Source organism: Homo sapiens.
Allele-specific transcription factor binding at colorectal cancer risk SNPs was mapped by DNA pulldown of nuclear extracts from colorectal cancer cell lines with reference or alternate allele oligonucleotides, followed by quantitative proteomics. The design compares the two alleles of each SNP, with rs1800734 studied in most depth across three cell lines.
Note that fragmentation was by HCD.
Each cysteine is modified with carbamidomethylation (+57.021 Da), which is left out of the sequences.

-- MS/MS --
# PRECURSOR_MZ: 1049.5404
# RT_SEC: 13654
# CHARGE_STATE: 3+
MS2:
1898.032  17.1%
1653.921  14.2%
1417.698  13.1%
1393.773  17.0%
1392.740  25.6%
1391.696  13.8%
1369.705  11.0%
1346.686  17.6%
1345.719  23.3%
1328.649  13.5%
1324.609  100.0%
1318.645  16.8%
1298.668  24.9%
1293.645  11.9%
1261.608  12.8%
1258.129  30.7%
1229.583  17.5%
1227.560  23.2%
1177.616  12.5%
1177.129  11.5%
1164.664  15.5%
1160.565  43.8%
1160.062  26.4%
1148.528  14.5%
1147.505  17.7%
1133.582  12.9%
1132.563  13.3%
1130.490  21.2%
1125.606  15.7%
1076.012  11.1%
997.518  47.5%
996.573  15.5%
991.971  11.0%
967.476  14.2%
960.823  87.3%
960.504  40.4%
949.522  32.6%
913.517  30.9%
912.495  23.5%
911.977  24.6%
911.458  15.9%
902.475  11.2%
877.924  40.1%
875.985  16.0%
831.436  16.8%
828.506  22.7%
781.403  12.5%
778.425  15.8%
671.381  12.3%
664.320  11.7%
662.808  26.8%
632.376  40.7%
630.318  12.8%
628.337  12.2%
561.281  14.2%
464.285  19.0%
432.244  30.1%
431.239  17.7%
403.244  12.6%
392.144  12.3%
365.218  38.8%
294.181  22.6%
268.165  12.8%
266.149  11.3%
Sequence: VPAPPVAPVPAPAPMPPVHPPPPMEDEPTSK (probable, 90%)
Formula: C145H224N34O40S2; Error: +0.4 ppm; Explained intensity: 44%; Bond coverage: 12 of 30; Precursor neutral mass: 3145.599 Da; Residues the ladder does not order: V1-A3, P5-A7, P8-V9, P10-A11, P12-A13, P14-M15, P16-H19, P22-D26, P28-K31
Fragment matches: 266.149 (internal PAP) | 268.165 (b3) | 294.181 (internal PPV) | 365.218 (b4) | 431.239 (internal PPVH) | 432.244 (y4) | 464.285 (internal PVAPV) | 561.281 (y5) | 632.376 (b7) | 662.808 (y12^2) | 828.506 (b9) | 877.924 (y16^2) | 991.971 (y18^2) | 996.573 (b11) | 1076.012 (y20^2) | 1130.490 (y10) | 1160.062 (y22^2) | 1160.565 (y22^2 13C) | 1164.664 (b13) | 1227.560 (y11) | 1258.129 (y24^2) | 1293.645 (b26^2) | 1324.609 (y12) | 1391.696 (y27^2)